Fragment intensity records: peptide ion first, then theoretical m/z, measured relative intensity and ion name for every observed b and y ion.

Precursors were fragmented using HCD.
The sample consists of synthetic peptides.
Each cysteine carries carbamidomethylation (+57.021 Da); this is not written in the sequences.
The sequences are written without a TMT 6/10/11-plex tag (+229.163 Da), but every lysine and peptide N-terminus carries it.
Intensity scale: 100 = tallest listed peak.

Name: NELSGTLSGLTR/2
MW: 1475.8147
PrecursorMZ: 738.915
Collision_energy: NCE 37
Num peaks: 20
175.119 100 y1
276.167 7 y2
344.213 43 b1
446.272 14 y4
473.256 79 b2
533.304 14 y5
586.340 43 b3
646.388 7 y6
673.372 21 b4
730.393 79 b5
747.436 7 y7
804.457 21 y8
831.441 43 b6
891.489 50 y9
944.525 29 b7
1004.573 57 y10
1031.557 14 b8
1088.578 43 b9
1133.616 36 y11
1201.663 14 b10

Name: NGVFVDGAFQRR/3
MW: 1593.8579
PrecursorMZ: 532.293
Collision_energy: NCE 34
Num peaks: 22
175.119 47 y1
303.677 5 y4²⁺
331.220 2 y2
339.196 2 y5²⁺
344.213 9 b1
367.706 100 y6²⁺
401.235 23 b2
425.220 9 y7²⁺
459.279 3 y3
500.303 56 b3
548.288 4 y9²⁺
597.823 2 y10²⁺
606.347 4 y4
647.371 45 b4
710.880 7 b11²⁺
734.406 8 y6
746.440 6 b5
849.433 5 y7
861.467 26 b6
918.488 6 b7
989.525 4 b8
1095.569 3 y9

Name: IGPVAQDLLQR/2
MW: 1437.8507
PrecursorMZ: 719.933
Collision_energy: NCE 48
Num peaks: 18
175.119 100 y1
303.178 20 y2
343.254 61 b1
400.276 54 b2
416.262 13 y3
497.328 7 b3
529.346 84 y4
596.397 51 b4
644.373 7 y5
667.434 24 b5
772.431 2 y6
795.493 5 b6
843.468 6 y7
910.520 39 b7
942.537 2 y8
1023.604 2 b8
1039.589 2 y9
1096.611 10 y10

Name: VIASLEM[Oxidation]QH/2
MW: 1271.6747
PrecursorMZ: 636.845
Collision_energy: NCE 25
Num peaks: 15
156.077 100 y1
284.135 13 y2
329.239 18 b1
431.171 17 y3
442.323 10 b2
513.360 10 b3
560.213 6 y4
600.392 13 b4
673.297 5 y5
713.476 23 b5
831.367 6 y7
842.518 45 b6
944.451 9 y8
989.554 27 b7
1117.612 51 b8

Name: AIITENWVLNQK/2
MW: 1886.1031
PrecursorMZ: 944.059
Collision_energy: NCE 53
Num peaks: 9
301.207 100 b1
376.276 8 y1
414.291 49 b2
504.334 2 y2
527.375 15 b3
618.377 2 y3
628.423 8 b4
757.466 6 b5
871.509 4 b6

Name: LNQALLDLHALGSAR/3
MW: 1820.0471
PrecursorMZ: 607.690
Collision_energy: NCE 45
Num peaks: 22
175.119 37 y1
246.156 5 y2
252.150 2 y5²⁺
333.188 3 y3
343.254 35 b1
356.198 12 y7²⁺
390.210 25 y4
457.297 52 b2
503.294 47 y5
574.331 86 y6
585.356 100 b3
624.369 1 b9²⁺
656.393 97 b4
711.390 26 y7
769.477 40 b5
824.474 17 y8
882.561 8 b6
939.501 9 y9
997.588 45 b7
1052.585 6 y10
1110.672 4 b8
1165.669 2 y11

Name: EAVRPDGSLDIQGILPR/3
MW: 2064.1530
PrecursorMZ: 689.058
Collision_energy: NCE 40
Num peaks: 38
175.119 22 y1
272.172 26 y2
343.213 16 b4²⁺
359.213 12 b1
385.256 9 y3
430.250 23 b2
449.253 71 b6²⁺
477.764 3 b7²⁺
498.340 4 y4
521.280 5 b8²⁺
529.318 21 b3
555.361 21 y5
577.822 5 b9²⁺
635.335 100 b10²⁺
683.420 21 y6
685.419 3 b4
690.878 2 y13²⁺
691.878 17 b11²⁺
755.907 23 b12²⁺
782.472 1 b5
784.418 57 b13²⁺
796.504 56 y7
818.462 4 y15²⁺
840.960 9 b14²⁺
853.981 10 y16²⁺
897.499 10 b6
911.531 18 y8
946.028 6 b16²⁺
954.521 35 b7
1041.553 2 b8
1111.647 5 y10
1154.637 2 b9
1168.668 42 y11
1269.664 9 b10
1283.695 3 y12
1380.748 19 y13
1382.748 4 b11
1567.828 4 b13

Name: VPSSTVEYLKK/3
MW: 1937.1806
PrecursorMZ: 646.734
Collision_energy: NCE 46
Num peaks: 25
329.239 100 b1
367.270 4 y2²⁺
376.276 56 y1
423.812 5 y3²⁺
426.291 3 b2
505.344 13 y4²⁺
513.323 7 b3
569.865 7 y5²⁺
600.355 9 b4
619.400 4 y6²⁺
669.924 3 y7²⁺
701.403 17 b5
713.440 4 y8²⁺
733.534 22 y2
756.956 4 y9²⁺
800.472 6 b6
805.482 11 y10²⁺
846.618 12 y3
929.514 12 b7
1009.681 13 y4
1092.578 5 b8
1138.724 10 y5
1205.661 3 b9
1237.792 4 y6
1425.872 2 y8

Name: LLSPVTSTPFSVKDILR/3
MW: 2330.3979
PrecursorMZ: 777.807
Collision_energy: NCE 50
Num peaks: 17
175.119 55 y1
288.203 6 y2
343.254 91 b1
401.287 39 y3
456.338 60 b2
516.314 6 y4
543.370 100 b3
640.423 2 b4
652.400 2 y9²⁺
739.492 16 b5
840.539 4 b6
873.572 2 y5
927.571 1 b7
972.640 2 y6
1059.672 3 y7
1206.741 3 y8
1303.794 9 y9

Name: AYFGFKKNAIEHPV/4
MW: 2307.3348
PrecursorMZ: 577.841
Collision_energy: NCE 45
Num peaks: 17
215.139 100 y2
301.207 16 b1
352.198 1 y3
464.271 15 b2
510.653 3 b7³⁺
548.667 18 b8³⁺
572.346 29 b9³⁺
586.847 3 b6²⁺
610.041 11 b10³⁺
611.339 4 b3
653.055 11 b11³⁺
668.361 6 b4
815.429 3 b5
822.497 13 b8²⁺
858.016 4 b9²⁺
914.558 2 b10²⁺
979.079 1 b11²⁺

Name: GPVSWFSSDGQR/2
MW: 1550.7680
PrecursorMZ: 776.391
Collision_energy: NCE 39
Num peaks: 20
175.119 26 y1
287.192 22 b1
303.178 2 y2
360.199 100 y3
384.244 4 b2
475.226 2 y4
483.313 15 b3
562.258 2 y5
570.345 22 b4
649.290 4 y6
756.424 14 b5
796.358 6 y7
903.493 7 b6
982.438 4 y8
990.525 4 b7
1069.470 6 y9
1077.557 1 b8
1192.584 7 b9
1249.605 1 b10
1265.591 3 y11

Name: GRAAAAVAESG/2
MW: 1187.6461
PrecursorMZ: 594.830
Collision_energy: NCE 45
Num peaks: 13
163.071 92 y2
287.192 4 b1
328.706 32 b5²⁺
364.224 100 b6²⁺
413.758 87 b7²⁺
443.293 11 b2
449.277 24 b8²⁺
513.798 6 b9²⁺
585.367 8 b4
656.404 29 b5
727.441 59 b6
826.510 24 b7
897.547 4 b8